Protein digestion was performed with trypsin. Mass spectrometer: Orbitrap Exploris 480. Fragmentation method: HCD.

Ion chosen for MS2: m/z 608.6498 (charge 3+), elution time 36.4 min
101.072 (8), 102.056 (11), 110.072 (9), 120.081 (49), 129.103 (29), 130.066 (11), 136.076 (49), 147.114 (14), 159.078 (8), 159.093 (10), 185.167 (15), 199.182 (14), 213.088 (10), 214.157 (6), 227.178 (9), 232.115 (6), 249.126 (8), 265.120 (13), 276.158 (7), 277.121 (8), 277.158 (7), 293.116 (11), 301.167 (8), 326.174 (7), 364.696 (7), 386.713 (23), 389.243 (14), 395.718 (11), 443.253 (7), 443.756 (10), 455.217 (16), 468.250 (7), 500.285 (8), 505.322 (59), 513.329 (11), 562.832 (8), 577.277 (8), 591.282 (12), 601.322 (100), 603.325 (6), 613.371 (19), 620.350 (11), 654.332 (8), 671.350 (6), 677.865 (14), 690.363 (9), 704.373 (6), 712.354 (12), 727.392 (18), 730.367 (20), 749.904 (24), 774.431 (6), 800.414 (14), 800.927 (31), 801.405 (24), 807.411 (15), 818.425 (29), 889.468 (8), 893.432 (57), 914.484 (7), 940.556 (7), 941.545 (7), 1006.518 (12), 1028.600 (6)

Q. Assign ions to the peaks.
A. y1 +K (147.11) | y2 +E (276.16) | y3 +L (389.24) | y5 +PD (601.32) | y5++ (301.17) | y6 +E (730.37) | y7 +Y (893.43) | y8 +I (1006.52) | b5 (671.35) | b6 +F (818.43) | y1-H2O (129.10) | y2-NH3++ (130.07) | y6-H2O (712.35) | b4-NH3 (468.25) | b5-NH3 (654.33) | b6-H2O (800.41) | b6-NH3 (801.41) | b7-NH3 (914.48) | a1 (101.07) | a2 (214.16) | PD internal (213.09) | YE-CO internal (265.12) | IY internal (277.16) | YE internal (293.12) | PDL internal (326.17) | EPDL internal (455.22) | KDWF internal (577.28) | E immonium (102.06) | F immonium (120.08) | Y immonium (136.08) | W immonium (159.09)

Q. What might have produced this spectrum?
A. {"QIKDWFIYEPDLEK": 0.99}

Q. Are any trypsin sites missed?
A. 1, located after K3.

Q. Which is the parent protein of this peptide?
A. CO-methylating acetyl-CoA synthase (SAMN02745218_03007, A0A1M5E8H3, Desulfofundulus australicus), residues 259 to 272; number of other genes with the same peptide: 2.

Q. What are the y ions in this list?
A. y1, y2, y3, y5, y6, y7 and y8.